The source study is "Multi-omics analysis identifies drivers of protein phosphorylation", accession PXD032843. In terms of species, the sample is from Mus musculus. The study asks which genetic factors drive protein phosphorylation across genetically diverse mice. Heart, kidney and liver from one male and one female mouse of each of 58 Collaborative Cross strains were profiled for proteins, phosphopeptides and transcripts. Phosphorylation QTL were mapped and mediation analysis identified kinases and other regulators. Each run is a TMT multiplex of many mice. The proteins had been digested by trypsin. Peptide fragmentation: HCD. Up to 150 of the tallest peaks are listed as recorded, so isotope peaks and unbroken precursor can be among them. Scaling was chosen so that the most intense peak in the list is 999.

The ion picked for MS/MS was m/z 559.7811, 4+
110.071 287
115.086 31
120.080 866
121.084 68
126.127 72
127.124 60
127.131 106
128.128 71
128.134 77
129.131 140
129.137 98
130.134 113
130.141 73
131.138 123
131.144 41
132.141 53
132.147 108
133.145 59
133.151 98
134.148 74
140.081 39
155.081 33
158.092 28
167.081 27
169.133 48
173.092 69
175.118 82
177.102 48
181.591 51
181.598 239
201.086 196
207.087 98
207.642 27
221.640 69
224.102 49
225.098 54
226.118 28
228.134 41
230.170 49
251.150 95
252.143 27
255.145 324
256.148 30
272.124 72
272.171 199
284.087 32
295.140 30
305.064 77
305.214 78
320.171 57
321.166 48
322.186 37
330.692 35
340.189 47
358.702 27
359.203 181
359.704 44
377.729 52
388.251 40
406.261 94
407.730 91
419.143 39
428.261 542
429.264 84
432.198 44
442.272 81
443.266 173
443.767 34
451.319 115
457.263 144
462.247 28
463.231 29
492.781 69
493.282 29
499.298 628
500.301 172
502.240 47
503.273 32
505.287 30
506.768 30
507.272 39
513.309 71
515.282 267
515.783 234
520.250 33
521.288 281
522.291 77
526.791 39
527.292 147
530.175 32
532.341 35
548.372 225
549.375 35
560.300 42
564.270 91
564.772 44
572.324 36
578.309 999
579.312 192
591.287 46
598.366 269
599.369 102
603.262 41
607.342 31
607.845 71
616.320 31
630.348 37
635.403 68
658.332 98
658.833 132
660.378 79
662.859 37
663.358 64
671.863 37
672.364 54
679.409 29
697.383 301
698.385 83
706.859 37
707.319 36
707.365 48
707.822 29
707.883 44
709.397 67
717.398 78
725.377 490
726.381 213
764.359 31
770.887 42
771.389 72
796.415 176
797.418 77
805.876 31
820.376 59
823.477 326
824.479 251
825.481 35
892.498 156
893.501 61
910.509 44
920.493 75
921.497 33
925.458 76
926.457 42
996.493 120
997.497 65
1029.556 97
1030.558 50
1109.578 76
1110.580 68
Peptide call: (tmtpro)-TDGFAEAIHS(ph)PQVAGVPR [very high, 99%]
Modifications: a TMTpro tag on the N-terminus and phosphorylation on S10 | Molecular formula: C89[13C]7H152N25[15N]2O32P | Error: -2.5 ppm | Bond coverage: 14 of 17 | Protein match: Nucleoprotein TPR (Tpr, F6ZDS4) | Residues: 2214-2231 | Species: Mus musculus | Precursor neutral mass: 2235.095 Da | Order not shown by the fragments: H9-S10, P11-Q12, G15-V16
Peak identities:
m/z 110.071: Imm-H
m/z 120.080: Imm-F
m/z 121.084: Imm-F iso1
m/z 126.127: reporter ion
m/z 127.124: reporter ion
m/z 127.131: reporter ion
m/z 128.128: reporter ion
m/z 128.134: reporter ion
m/z 129.131: reporter ion
m/z 129.137: reporter ion
m/z 130.134: reporter ion
m/z 130.141: reporter ion
m/z 131.138: reporter ion
m/z 131.144: reporter ion
m/z 132.141: reporter ion
m/z 132.147: reporter ion
m/z 133.145: reporter ion
m/z 133.151: reporter ion
m/z 134.148: reporter ion
m/z 158.092: y1-NH3
m/z 173.092: internal-AE-CO
m/z 175.118: y1
m/z 201.086: internal-AE
m/z 226.118: internal-PQ
m/z 228.134: internal-QV
m/z 251.150: internal-IH
m/z 255.145: y2-NH3
m/z 256.148: y2-NH3 iso1
m/z 272.124: internal-AEA
m/z 272.171: y2
m/z 305.064: internal-HS(ph)
m/z 305.214: whole tag
m/z 322.186: internal-AIH
m/z 406.261: b1
m/z 428.261: y4
m/z 429.264: y4 iso1
m/z 499.298: y5
m/z 500.301: y5 iso1
m/z 503.273: b2-H2O
m/z 515.282: y10-H3PO4^2+
m/z 515.783: y10-H3PO4^2+ iso1
m/z 521.288: b2
m/z 522.291: b2 iso1
m/z 530.175: internal-HS(ph)PQ
m/z 564.270: y10^2+
m/z 564.772: y10^2+ iso1
m/z 578.309: b3
m/z 579.312: b3 iso1
m/z 598.366: y6
m/z 599.369: y6 iso1
m/z 607.342: y12-H3PO4^2+
m/z 658.332: b10-H3PO4^2+
m/z 658.833: b10-H3PO4^2+ iso1
m/z 671.863: y13-H3PO4^2+
m/z 672.364: y13-H3PO4^2+ iso1
m/z 697.383: a4
m/z 698.385: a4 iso1
m/z 706.859: b11-H3PO4^2+
m/z 707.319: b10^2+
m/z 707.365: b4-H2O
m/z 707.822: b10^2+ iso1
m/z 709.397: y7-NH3
m/z 725.377: b4
m/z 726.381: b4 iso1
m/z 770.887: b12-H3PO4^2+
m/z 771.389: b12-H3PO4^2+ iso1
m/z 796.415: b5
m/z 797.418: b5 iso1
m/z 823.477: y8
m/z 824.479: y8 iso1
m/z 825.481: y8 iso2
m/z 892.498: y9-H3PO4
m/z 893.501: y9-H3PO4 iso1
m/z 925.458: b6
m/z 926.457: b6 iso1
m/z 996.493: b7
m/z 997.497: b7 iso1
m/z 1029.556: y10-H3PO4
m/z 1030.558: y10-H3PO4 iso1
m/z 1109.578: b8
m/z 1110.580: b8 iso1